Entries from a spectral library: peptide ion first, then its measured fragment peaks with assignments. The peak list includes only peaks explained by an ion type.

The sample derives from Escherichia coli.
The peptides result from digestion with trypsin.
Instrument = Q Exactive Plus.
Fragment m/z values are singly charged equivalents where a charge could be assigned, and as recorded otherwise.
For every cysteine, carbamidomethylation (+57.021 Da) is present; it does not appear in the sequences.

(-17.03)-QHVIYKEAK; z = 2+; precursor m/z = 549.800
249.098 = 100% = b2
348.167 = 75% = b3
751.438 = 60% = y6
638.352 = 48% = y5
218.150 = 30% = y2
221.103 = 24% = a2
461.248 = 23% = b4
850.500 = 20% = y7
129.103 = 15% = y1-H2O
147.113 = 13% = y1
110.072 = 10% = immonium H
433.257 = 9% = a4
329.183 = 7% = y3-H2O
881.439 = 6% = b7
863.429 = 5% = b7-H2O
624.322 = 5% = b5
475.287 = 4% = y4
320.169 = 4% = a3
Probability correct: 99%